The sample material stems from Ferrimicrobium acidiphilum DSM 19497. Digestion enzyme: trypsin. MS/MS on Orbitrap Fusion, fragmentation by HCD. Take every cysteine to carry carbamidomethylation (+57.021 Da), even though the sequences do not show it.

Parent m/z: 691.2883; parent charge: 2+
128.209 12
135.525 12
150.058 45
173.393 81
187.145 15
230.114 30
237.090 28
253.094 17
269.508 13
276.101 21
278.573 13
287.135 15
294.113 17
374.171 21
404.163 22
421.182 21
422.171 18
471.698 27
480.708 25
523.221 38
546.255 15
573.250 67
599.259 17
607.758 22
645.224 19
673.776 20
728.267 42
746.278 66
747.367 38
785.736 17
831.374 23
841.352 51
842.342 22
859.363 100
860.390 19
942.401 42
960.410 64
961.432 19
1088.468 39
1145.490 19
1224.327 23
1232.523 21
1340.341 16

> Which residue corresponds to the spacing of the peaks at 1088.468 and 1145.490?
Here the gap is 57.022, a match for glycine (G) with its residue mass of 57.021.

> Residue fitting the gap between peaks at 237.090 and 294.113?
The gap is 57.023, which matches glycine (G), residue mass 57.021.

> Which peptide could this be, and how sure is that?
HDDYNTLTQGSM
Probability: 0.99

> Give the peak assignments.
150.058 y1, 230.114 int. TQ, 237.090 y2, 253.094 b2, 276.101 y3-H2O, 287.135 int. TQG, 294.113 y3, 374.171 int. TQGS, 404.163 y4-H2O, 421.182 b7-H2O 2+, 422.171 y4, 471.698 b8-H2O 2+, 480.708 b8 2+, 523.221 y5, 573.250 b10 2+, 607.758 b11-H2O 2+, 645.224 b5, 728.267 b6-H2O, 746.278 b6, 841.352 b7-H2O, 842.342 b7-NH3, 859.363 b7, 942.401 b8-H2O, 960.410 b8, 1088.468 b9, 1145.490 b10, 1232.523 b11

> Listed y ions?
y1, y2, y3, y4 and y5.